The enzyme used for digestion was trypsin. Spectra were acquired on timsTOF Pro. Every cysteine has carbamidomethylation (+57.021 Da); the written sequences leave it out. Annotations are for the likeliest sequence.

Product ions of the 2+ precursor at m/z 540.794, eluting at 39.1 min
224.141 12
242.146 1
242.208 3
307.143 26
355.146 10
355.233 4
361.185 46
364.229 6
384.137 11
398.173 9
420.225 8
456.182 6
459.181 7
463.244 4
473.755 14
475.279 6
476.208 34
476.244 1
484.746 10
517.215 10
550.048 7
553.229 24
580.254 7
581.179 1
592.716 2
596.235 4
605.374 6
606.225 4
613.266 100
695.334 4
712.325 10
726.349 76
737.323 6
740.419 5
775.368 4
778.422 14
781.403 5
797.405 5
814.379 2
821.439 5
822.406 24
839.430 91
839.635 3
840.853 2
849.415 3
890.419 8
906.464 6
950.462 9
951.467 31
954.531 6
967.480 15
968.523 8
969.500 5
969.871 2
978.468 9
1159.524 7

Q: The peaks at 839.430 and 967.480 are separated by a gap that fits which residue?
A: The separation is 128.050, consistent with glutamine (Q) at residue mass 128.059.

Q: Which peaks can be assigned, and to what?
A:
* 613.266 = y5
* 839.430 = y7
* 726.349 = y6
* 361.185 = y3
* 476.208 = y4
* 307.143 = y5(2+)
* 822.406 = y7-NH3
* 967.480 = y8
* 224.141 = b2-H2O
* 950.462 = y8-NH3
* 420.225 = y7(2+)
* 459.181 = y4-NH3
* 906.464 = b8
* 605.374 = b5
* 821.439 = y7-H2O
* 355.233 = b3
* 596.235 = y5-NH3
* 242.146 = b2

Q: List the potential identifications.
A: LQLLHDEGR (confidence 0.99)

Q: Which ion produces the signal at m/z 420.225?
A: You are looking at y7(2+) at m/z 420.225, which corresponds to the last 7 residues (LLHDEGR), charge 2+.

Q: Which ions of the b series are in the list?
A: b2, b3, b5 and b8.

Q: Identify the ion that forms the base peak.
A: The ion observed at m/z 613.266 is y5. It represents the last 5 residues (HDEGR), charge 1+.

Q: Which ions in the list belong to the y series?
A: y3, y4, y5, y6, y7 and y8.